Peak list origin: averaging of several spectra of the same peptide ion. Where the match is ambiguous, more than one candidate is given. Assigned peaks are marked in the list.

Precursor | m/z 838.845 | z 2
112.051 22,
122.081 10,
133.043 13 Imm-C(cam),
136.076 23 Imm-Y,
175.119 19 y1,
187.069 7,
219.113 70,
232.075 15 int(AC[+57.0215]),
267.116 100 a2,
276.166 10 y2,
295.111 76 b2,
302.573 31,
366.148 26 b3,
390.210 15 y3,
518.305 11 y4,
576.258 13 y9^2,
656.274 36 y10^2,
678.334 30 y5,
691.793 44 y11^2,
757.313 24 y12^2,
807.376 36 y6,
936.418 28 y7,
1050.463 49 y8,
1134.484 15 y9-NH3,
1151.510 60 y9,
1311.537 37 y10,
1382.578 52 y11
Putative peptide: YMAC[+57.0215]TNEEC[+57.0215]KNTR
Confidence in the match: firm, 99%
Molecular formula: C65H105N21O25S3
Monoisotopic mass: 1675.6753 Da
Explained intensity: 84%
Protein match: DNA topoisomerase 1 (topA, P06612)
Protein's organism: Escherichia coli
Residues the ladder does not order: none

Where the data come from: Taxon: Escherichia coli. The fragments were produced by HCD.